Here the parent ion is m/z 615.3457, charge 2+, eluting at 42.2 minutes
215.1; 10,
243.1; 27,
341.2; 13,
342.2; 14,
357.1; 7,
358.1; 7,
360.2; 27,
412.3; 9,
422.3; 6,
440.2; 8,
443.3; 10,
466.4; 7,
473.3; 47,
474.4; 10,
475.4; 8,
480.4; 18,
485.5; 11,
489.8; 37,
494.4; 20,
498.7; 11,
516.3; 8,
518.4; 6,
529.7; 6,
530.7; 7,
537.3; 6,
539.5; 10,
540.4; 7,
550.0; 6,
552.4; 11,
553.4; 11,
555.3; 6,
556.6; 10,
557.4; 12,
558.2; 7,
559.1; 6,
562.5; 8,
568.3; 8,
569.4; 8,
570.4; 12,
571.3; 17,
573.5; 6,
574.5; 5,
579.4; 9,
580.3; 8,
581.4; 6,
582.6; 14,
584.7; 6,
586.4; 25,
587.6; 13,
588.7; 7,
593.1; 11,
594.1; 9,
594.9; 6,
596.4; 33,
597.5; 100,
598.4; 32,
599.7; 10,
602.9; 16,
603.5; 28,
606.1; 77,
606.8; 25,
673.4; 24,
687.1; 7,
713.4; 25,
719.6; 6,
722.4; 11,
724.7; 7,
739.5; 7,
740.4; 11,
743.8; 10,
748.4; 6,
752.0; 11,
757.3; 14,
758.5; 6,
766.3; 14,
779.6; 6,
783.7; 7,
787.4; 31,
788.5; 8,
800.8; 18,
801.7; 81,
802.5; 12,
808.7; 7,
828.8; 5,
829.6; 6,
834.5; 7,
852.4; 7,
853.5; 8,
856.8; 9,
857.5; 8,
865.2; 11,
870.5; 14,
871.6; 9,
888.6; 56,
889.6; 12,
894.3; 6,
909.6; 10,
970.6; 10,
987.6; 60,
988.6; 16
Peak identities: 360.2 y(3); 473.3 y(4); 586.4 y(5); 673.4 y(6); 787.4 y(7); 888.6 y(8); 987.6 y(9); 494.4 y(9)^2+; 243.1 b(2); 443.3 b(4); 557.4 b(5); 757.3 b(7); 870.5 b(8); 970.6 y(9)-17; 739.5 b(7)-18; 740.4 b(7)-17; 852.4 b(8)-18; 853.5 b(8)-17; 342.2 b(3) or y(3)-18; 606.1 parent-18^2+; 474.4 y(4) 13C; 788.5 y(7) 13C; 871.6 b(8) 13C; 889.6 y(8) 13C; 988.6 y(9) 13C
Sequence: IEVTNSILNAR, firm
Cleavages seen: 7 of 10 | Order not fixed by the main ion series: I1-E2, N9-R11

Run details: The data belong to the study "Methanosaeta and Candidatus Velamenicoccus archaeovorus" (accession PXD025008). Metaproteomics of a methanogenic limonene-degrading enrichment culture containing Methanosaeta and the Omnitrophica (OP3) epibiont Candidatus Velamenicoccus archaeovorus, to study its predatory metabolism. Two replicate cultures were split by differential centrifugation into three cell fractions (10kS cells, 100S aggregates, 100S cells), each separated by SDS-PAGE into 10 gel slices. The sample: run type: fraction series; organism: Methanosaeta and Candidatus Velamenicoccus archaeovorus (enrichment culture); material: cells; medium: methanogenic medium with limonene as carbon source; fraction: gel slice 02. Digestion of the proteins employed trypsin. Mass spectrometer LTQ Orbitrap Velos, fragmentation CID. Low-resolution MS/MS; allow 0.5 m/z on fragment masses.